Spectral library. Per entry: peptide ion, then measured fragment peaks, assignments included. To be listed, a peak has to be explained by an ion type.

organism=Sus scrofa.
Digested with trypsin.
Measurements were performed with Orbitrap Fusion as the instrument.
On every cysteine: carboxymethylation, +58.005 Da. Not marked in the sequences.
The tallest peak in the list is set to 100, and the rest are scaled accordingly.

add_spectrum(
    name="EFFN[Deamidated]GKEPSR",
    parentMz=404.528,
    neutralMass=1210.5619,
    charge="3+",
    mz=np.array([120.081, 394.699, 359.204, 488.247, 337.186, 468.233, 175.119, 385.694, 386.190, 673.363, 788.388, 430.195, 249.123, 186.124, 262.149, 470.236, 616.341, 459.229, 308.675]),
    int=np.array([100, 57, 55, 32, 24, 17, 17, 12, 11, 11, 11, 11, 9, 7, 7, 7, 5, 5, 5]),
    assignment=["imm(F)", "y7^2", "y3", "y4", "y6^2", "y8^2", "y1", "y7-H2O^2", "y7-NH3^2", "y6", "y7", "internal N[Deamidated]GKE", "a2", "internal GK", "y2", "y4-H2O", "y5", "y8-H2O^2", "y5^2"]
)
How sure: 99%